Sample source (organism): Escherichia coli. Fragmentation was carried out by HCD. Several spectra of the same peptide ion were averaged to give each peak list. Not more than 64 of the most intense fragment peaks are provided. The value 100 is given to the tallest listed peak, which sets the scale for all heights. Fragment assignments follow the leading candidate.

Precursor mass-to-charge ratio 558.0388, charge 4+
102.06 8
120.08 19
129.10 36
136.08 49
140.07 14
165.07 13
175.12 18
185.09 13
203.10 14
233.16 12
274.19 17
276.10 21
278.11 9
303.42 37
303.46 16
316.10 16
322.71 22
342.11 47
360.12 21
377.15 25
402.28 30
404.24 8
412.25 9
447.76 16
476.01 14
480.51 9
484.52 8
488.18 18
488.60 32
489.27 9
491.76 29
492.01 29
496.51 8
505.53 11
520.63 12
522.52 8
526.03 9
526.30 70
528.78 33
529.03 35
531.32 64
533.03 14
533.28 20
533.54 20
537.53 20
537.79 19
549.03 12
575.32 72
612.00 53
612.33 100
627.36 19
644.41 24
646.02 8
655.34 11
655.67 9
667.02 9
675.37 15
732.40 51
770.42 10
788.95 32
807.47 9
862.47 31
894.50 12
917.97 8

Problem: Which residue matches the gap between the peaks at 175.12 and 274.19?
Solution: It works out to 99.07, which fits valine (V) (residue mass 99.07).

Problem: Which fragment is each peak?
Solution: 175.12 [y1+ +R]; 274.19 [y2+ +V]; 402.28 [y3+ +K]; 531.32 [y4+ +E]; 644.41 [y5+ +L]; 322.71 [y5++]; 807.47 [y6+ +Y]; 404.24 [y6++]; 894.50 [y7+ +S]; 447.76 [y7++]; 412.25 [y10+++ +RLA]; 675.37 [y11++ +D]; 732.40 [y12++ +N]; 488.60 [y12+++]; 788.95 [y13++ +L]; 526.30 [y13+++]; 862.47 [y14++ +F]; 575.32 [y14+++]; 667.02 [y16+++ +M[Oxidation]Q]; 360.12 [b3-H2O+]; 488.18 [b4-H2O+]; 102.06 [a1+]; 203.10 [a2+]; 276.10 [internal M[Oxidation]Q]; 377.15 [internal TM[Oxidation]Q]; 120.08 [imm. F]; 136.08 [imm. Y]

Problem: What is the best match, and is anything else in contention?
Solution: ETM[Oxidation]QFLNDRLASYLEKVR (99%)

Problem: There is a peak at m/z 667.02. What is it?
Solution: The ion y16+++ gives the peak at m/z 667.02; it corresponds to the last 16 residues (MQFLNDRLASYLEKVR), charge 3+.